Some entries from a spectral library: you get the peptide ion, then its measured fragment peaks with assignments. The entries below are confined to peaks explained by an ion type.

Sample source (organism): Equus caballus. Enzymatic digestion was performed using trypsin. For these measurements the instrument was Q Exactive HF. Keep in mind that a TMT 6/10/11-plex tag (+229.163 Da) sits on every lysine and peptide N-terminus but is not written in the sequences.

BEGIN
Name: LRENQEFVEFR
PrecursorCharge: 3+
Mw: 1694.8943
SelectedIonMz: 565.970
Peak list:
(112.087) 13 imm(R-NH3),
(120.081) 96 imm(F),
(158.092) 30 y1-NH3,
(175.119) 58 y1,
(230.170) 100 tag ion,
(305.160) 22 y2-NH3,
(322.187) 88 y2,
(343.254) 14 b1,
(435.754) 9 b5(2+),
(451.229) 16 y3,
(482.328) 21 b2-NH3,
(500.274) 64 b6(2+),
(550.297) 20 y4,
(573.809) 37 b7(2+),
(611.371) 16 b3-NH3,
(623.342) 12 b8(2+),
(687.863) 12 b9(2+),
(697.366) 27 y5,
(725.415) 10 b4-NH3,
(826.407) 11 y6,
(999.540) 10 b6
END
Confidence in the match: 99%

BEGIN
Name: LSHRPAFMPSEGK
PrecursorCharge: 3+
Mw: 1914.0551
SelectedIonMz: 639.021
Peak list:
(110.072) 14 imm(H),
(230.170) 100 tag ion,
(316.165) 5 PAF internal,
(343.253) 8 b1,
(353.713) 12 b4-NH3(2+),
(376.275) 16 y1,
(402.240) 5 b5-NH3(2+),
(430.286) 5 b2,
(433.297) 17 y2,
(437.758) 15 b6-NH3(2+),
(562.341) 5 y3,
(649.372) 10 y4,
(706.420) 10 b4-NH3,
(746.424) 27 y5,
(786.911) 5 y12(2+),
(1192.624) 6 y9
END
Confidence in the match: 99%

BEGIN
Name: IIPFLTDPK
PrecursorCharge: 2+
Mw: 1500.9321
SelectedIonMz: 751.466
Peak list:
(120.081) 5 imm(F),
(217.133) 5 PF-CO internal,
(230.170) 51 tag ion,
(245.128) 7 PF internal,
(315.259) 23 a1,
(343.254) 56 b1,
(358.212) 4 IPF internal,
(376.275) 14 y1,
(428.343) 7 a2,
(456.338) 30 b2,
(473.328) 100 y2,
(574.286) 3 PFLTD internal,
(588.355) 2 y3,
(672.464) 2 a4,
(689.402) 3 y4,
(700.459) 4 b4,
(802.488) 2 y5,
(813.542) 2 b5,
(1029.617) 6 b7,
(1046.607) 5 y7
END
Confidence in the match: 99%